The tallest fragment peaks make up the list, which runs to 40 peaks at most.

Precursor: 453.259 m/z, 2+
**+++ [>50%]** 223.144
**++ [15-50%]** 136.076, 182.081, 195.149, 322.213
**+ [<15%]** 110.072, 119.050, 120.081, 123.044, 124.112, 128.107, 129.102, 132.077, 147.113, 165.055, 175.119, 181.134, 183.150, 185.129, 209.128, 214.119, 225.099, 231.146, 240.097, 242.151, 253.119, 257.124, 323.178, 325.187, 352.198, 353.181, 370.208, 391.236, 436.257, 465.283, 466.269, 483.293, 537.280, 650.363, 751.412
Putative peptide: QQLLIGAY
Match confidence: high
Chemical formula: C42H68N10O12
Monoisotopic mass: 904.5018 Da
Share of listed intensity explained: 20%
Backbone bonds with an ion: 5 of 7
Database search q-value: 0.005
Measured neutral mass: 904.503 Da
Peptide ends: one end was not made by the enzyme
Stretches of unproven order: I5-G6
Assigned peaks:
y1 +Y: 182.081
y2 +A: 253.119
b2 +QQ: 257.124
b3 +L: 370.208
b4 +L: 483.293
b2-NH3: 240.097
b3-H2O: 352.198
b3-NH3: 353.181
b4-H2O: 465.283
b4-NH3: 466.269
imm. Y: 136.076

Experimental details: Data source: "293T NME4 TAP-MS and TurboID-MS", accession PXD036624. The sample was obtained from Homo sapiens. Recorded for this sample: strain: HEK293T; material: cells; treatment: bait: NME4. The peptides come from proteins digested with trypsin. Acquisition details: instrument Q Exactive HF, fragmentation HCD.